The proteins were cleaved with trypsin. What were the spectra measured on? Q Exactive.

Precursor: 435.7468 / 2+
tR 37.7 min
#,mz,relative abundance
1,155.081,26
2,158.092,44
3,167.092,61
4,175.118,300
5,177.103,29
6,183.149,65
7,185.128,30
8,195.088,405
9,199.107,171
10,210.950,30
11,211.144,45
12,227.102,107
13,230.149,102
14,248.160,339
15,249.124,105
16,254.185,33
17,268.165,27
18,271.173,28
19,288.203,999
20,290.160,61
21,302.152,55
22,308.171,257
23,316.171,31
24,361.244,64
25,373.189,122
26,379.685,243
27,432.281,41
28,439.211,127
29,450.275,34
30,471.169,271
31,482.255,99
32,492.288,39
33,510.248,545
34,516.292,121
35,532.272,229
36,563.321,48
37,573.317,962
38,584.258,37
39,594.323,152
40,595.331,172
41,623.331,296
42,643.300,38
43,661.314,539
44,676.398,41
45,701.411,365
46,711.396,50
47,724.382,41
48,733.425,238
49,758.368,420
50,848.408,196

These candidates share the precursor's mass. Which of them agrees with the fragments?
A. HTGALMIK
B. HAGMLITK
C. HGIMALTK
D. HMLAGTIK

Best fit: C
Matched b and y ions by option: 2 for A, 6 for B, 12 for C and 4 for D.

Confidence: 0.99
Marked peaks:
y2 248.160
y3 361.244
y4 432.281
y5 563.321
y6 676.398
y7 733.425
b2 195.088
b3 308.171
b4 439.211
b5 510.248
b6 623.331
b7 724.382
y2-H2O 230.149
b3-H2O 290.160
a2 167.092
a5 482.255
int. GIM 302.152
int. IMA 316.171
int. GIMA 373.189